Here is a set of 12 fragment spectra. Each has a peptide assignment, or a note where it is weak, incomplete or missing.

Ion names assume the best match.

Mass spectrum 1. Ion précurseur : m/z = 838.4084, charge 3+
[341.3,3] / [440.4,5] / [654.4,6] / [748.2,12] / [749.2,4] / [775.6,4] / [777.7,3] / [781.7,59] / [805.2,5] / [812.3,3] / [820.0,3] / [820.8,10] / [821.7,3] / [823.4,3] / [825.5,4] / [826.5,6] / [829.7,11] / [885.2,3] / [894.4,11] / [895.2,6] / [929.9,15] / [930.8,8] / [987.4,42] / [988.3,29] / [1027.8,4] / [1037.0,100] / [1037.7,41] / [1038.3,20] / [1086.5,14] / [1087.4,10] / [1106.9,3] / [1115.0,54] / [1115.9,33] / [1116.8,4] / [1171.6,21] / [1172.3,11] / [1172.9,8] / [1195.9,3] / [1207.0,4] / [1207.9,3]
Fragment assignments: y14++ at 748.2; y15++ +Y at 829.7; y16++ +E at 894.4; y17++ +A at 929.9; y18++ +D at 987.4; y19++ +V at 1037.0; y20++ +V at 1086.5; y21++ +G at 1115.0; y22++ +L at 1171.6; y22+++ at 781.7; y23++ +A at 1207.0; y23+++ at 805.2; b4 at 341.3; b5 +V at 440.4; b17++ at 825.5; y15-H2O++ at 820.8; a9 at 826.5
Potential peptides:
#1 VALGVVDAEYGMGTANTAMVYHN[Deamidated]K selected as M+1 - 0.50
#2 VALGVVDAEYGMGTAN[Deamidated]TAMVYHNK selected as M+1 - 0.40
Precursor neutral mass: 2512.203 Da (M+1 peak)

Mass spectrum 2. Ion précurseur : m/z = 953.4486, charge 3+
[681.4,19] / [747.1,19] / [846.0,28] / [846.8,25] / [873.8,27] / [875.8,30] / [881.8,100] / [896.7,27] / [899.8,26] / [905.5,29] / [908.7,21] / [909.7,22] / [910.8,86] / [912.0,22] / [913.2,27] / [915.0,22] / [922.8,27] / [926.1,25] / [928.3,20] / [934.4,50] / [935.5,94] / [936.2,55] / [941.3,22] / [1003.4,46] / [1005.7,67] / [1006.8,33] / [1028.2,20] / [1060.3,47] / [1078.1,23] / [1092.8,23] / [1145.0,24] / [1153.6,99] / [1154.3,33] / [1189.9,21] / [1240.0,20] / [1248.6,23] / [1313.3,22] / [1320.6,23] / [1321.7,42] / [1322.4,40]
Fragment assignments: b5 at 681.4; b16++ at 846.0; b17++ +E at 910.8; b19++ +NA at 1003.4; b20++ +N at 1060.3; b23++ +GEW[Trp->Kynurenin] at 1248.6; b24++ +M[Oxidation] at 1321.7
Potential peptides:
#1 WHEDIPAGVSTALEALENANGEW[Trp->Kynurenin]M[Oxidation]VV - 0.35
Precursor neutral mass: 2857.324 Da

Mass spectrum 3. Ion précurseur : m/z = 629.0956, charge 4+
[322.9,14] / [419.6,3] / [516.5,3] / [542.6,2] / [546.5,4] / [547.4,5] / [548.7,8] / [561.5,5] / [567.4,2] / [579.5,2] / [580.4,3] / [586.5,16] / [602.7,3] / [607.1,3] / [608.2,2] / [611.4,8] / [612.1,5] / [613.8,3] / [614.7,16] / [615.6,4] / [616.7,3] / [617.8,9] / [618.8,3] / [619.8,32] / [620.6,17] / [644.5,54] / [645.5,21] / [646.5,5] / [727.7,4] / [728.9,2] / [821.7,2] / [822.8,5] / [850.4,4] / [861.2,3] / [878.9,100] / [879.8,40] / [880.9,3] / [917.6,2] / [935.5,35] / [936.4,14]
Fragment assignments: y5 at 547.4; y6 +P at 644.5; y6++ at 322.9; b15++ at 821.7; b17++ +GG at 878.9; b18++ +I at 935.5; b8-NH3 at 917.6; y6 13C at 645.5
Potential peptides:
#1 KHLTPFLPSHPVVSTGGIPPSSEK selected as M+1 - 0.90
Molecular formula: C115H182N30O33
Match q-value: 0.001
Precursor neutral mass: 2512.353 Da (M+1 peak)

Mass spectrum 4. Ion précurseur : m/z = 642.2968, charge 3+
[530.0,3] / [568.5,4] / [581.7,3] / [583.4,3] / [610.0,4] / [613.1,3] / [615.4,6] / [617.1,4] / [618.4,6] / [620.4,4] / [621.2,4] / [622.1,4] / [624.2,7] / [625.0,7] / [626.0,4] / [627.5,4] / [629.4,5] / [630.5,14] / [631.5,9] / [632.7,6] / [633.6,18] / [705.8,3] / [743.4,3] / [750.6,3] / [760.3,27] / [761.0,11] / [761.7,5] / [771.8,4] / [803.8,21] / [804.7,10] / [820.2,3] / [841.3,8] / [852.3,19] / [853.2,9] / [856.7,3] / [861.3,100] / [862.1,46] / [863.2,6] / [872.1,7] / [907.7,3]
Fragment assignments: y5 at 629.4; y15++ at 760.3; y16++ +S at 803.8; y17++ +D at 861.3; b6 at 630.5
Potential peptides:
#1 AMDSPQGASASGSM[Oxidation]QRPTK selected as M+2 - 0.70
Precursor neutral mass: 1923.869 Da (M+2 peak)

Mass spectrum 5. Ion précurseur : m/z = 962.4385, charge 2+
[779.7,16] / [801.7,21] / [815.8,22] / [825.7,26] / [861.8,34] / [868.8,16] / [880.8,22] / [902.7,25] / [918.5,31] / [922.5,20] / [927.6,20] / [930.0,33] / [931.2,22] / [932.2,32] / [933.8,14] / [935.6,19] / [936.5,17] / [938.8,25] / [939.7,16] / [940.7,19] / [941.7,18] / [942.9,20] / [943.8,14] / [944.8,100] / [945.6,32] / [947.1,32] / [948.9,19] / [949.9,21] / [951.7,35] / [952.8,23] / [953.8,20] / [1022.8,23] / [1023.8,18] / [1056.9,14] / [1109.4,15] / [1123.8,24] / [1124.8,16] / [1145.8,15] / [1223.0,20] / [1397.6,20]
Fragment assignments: y7 at 779.7; y8 +T at 880.8; y9 +A at 951.7; y10 +A at 1022.8; y11 +T at 1123.8; y12 +V at 1223.0; b7 at 801.7; b8 +T at 902.7; b11 +AAT at 1145.8; y9 13C at 952.8; y10 13C at 1023.8; y11 13C at 1124.8
Potential peptides:
#1 DQEQ[Deamidated]AEVTAATSETEVSK - 0.30
#2 DQ[Deamidated]EQAEVTAATSETEVSK - 0.30
Same sequence; the site is what is uncertain.
Precursor neutral mass: 1922.862 Da

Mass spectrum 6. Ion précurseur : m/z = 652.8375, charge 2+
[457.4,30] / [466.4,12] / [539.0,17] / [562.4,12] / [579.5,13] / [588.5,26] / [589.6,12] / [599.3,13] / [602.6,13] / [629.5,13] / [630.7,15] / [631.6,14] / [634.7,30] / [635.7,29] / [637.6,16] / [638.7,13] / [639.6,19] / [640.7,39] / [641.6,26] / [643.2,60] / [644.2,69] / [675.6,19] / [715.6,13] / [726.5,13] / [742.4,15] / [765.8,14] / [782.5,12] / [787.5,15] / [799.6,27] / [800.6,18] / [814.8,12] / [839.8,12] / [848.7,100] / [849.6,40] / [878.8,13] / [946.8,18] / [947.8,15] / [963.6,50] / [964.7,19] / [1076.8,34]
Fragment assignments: y3 +TW[Dioxidation]K at 466.4; y4 +I at 579.5; y7 +PAT at 848.7; y8 +D at 963.6; y9 +I at 1076.8; y9++ at 539.0; b4 at 457.4; b7 +PAT at 726.5; b8 +I at 839.8; y4-NH3 at 562.4; p-H2O++ at 644.2; y7 13C at 849.6; y8 13C at 964.7
Potential peptides:
#1 LDIDPATITW[Dioxidation]K - 0.90
Molecular formula: C59H93N13O20
Error: -4.2 ppm
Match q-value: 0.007
Precursor neutral mass: 1303.660 Da

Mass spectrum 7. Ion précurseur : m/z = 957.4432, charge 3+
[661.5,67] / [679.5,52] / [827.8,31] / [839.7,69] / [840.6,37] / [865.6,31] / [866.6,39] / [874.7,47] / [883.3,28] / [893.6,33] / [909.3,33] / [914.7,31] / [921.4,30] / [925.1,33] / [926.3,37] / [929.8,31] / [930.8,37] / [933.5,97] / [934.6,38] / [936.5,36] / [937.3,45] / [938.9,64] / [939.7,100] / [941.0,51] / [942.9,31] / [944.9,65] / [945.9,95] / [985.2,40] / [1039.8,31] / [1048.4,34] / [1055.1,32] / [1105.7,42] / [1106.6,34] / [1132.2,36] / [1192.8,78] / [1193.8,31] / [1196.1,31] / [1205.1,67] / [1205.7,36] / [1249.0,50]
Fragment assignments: y13 at 933.5; y15 +GD at 1105.7; y16 +S at 1192.8; b10 at 939.7; b18++ at 883.3; b28++ at 1249.0; y13 13C at 934.6; y15 13C at 1106.6; y16 13C at 1193.8
Potential peptides:
#1 AAHADEAATTADLVLN[Deamidated]LSGDGDGGGGASGGGGK - 0.70
#2 AAHADEAATTADLVLNLSGDGDGGGGASGGGGK selected as M+1 - 0.20
Deamidation and a 13C precursor both add about 1 Da.
Precursor neutral mass: 2869.308 Da

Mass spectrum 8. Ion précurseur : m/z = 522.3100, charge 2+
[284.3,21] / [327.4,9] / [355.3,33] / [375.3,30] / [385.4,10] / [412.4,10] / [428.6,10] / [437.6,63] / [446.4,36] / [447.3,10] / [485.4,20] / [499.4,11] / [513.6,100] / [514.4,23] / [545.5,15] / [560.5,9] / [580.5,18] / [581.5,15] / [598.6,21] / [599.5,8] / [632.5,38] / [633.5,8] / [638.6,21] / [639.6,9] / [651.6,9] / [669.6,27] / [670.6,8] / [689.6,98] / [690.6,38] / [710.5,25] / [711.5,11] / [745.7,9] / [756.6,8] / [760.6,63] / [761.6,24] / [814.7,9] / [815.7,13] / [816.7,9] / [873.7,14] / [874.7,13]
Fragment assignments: y3 +SLR at 375.3; y4 +A at 446.4; y5 +V at 545.5; y6 +S at 632.5; y7 +G at 689.6; y8 +A at 760.6; y9 +I at 873.7; y9++ at 437.6; b3 +GII at 284.3; b4 +A at 355.3; b5 +G at 412.4; b6 +S at 499.4; b7 +V at 598.6; b8 +A at 669.6; b9 +S at 756.6; b7-H2O at 580.5; b8-H2O at 651.6; a4 at 327.4; p-H2O++ at 513.6; y4 13C at 447.3; b7 13C at 599.5; y6 13C at 633.5; b8 13C at 670.6; y7 13C at 690.6; y8 13C at 761.6
Potential peptides:
#1 GIIAGSVASLR - 0.90
Molecular formula: C45H82N14O14
Error: -7.7 ppm
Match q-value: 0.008
Precursor neutral mass: 1042.605 Da

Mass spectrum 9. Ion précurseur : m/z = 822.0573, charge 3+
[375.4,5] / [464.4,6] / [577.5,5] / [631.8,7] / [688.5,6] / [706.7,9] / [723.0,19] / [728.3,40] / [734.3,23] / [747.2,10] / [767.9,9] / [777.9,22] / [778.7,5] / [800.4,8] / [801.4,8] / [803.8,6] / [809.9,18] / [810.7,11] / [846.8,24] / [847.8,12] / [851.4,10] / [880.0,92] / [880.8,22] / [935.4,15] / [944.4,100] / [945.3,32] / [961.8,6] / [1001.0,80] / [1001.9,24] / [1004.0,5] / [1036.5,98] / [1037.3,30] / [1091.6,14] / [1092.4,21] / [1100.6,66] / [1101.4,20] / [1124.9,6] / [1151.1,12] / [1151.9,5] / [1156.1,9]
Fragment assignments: y3 +SIR at 375.4; y10++ at 631.8; y12++ +YE at 777.9; y13++ +F at 851.4; y14++ +G at 880.0; y15++ +E at 944.4; y16++ +L at 1001.0; y17++ +A at 1036.5; y18++ +Q at 1100.6; y18+++ at 734.3; y19++ +T at 1151.1; y19+++ at 767.9; b4 at 464.4; b5 +L at 577.5; y15-H2O++ at 935.4; y18-H2O++ at 1091.6; b13-H2O++ at 800.4
Potential peptides:
#1 YTQALEGFYEHYDPN[Deamidated]FISIR - 0.40
Precursor neutral mass: 2463.150 Da

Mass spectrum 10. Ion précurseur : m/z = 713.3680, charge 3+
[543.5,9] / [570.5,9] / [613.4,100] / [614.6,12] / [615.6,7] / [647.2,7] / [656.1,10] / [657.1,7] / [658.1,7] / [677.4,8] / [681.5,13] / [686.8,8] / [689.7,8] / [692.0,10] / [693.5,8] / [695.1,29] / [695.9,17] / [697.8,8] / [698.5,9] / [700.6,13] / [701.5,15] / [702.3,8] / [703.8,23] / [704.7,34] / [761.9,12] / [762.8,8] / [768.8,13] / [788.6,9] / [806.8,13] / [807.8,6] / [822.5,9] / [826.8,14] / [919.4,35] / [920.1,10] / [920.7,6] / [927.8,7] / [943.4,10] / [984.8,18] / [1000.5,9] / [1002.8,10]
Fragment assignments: y8 at 826.8; y9 +T at 927.8; y12++ +HSY at 658.1; y18++ at 943.4; y19++ +N at 1000.5; b8 at 822.5; b12++ at 656.1; b13++ +P at 704.7; b14++ +D at 761.9
Potential peptides:
#1 HNATVTVVHSYTPDPAAVTR selected as M+2 - 0.50
Precursor neutral mass: 2137.082 Da (M+2 peak)

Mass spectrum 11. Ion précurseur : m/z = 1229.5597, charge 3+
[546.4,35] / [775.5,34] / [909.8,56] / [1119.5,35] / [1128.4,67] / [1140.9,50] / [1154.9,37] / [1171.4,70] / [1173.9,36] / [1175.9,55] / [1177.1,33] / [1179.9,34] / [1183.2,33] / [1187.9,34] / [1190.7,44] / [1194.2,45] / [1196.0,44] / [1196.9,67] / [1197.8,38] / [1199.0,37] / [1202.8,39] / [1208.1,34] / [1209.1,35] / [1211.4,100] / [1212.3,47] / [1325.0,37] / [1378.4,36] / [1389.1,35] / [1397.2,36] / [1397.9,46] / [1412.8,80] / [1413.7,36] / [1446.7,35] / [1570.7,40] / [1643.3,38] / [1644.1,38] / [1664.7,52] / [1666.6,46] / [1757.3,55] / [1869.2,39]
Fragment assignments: y4 at 546.4; y9 at 1154.9; y16++ at 909.8; y29++ at 1643.3; b17 at 1869.2; b22++ at 1173.9; b26++ at 1397.2
Potential peptides:
#1 SSLLGDEEGNSYWGFLLTMGSTEGNM[Oxidation]YALWNAR selected as M+1 - 0.30
#2 SSLLGDEEGNSYWGFLLTM[Oxidation]GSTEGNMYALWNAR selected as M+1 - 0.25
Same sequence; the site is what is uncertain.
Precursor neutral mass: 3685.657 Da (M+1 peak)

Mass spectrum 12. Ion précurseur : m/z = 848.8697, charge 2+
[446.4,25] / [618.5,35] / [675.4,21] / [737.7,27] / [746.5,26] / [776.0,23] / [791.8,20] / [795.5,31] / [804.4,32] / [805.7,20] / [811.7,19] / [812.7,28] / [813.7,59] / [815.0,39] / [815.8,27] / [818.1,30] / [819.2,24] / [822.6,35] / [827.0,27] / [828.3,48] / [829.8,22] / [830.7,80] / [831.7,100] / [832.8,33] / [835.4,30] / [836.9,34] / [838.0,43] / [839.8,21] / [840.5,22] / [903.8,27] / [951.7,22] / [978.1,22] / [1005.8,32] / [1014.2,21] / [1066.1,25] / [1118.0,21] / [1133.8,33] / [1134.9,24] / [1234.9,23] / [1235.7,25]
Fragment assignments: y4 at 446.4; y6 +TA at 618.5; y7 +Q at 746.5; y10 +EEE at 1133.8; b6-H2O at 675.4; p-H2O++ at 839.8; y10 13C at 1134.9
Potential peptides:
#1 FGEETEEEQTAAAER - 0.70
Precursor neutral mass: 1695.725 Da

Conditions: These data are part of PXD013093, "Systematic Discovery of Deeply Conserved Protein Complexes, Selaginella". The analysed material came from Selaginella moellendorffii. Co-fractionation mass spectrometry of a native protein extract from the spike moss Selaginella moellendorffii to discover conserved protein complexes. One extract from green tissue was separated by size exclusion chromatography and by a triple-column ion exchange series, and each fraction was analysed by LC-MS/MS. Digestion was done with trypsin. These spectra were measured on Orbitrap Fusion Lumos. Low-resolution MS/MS; allow 0.5 m/z on fragment masses.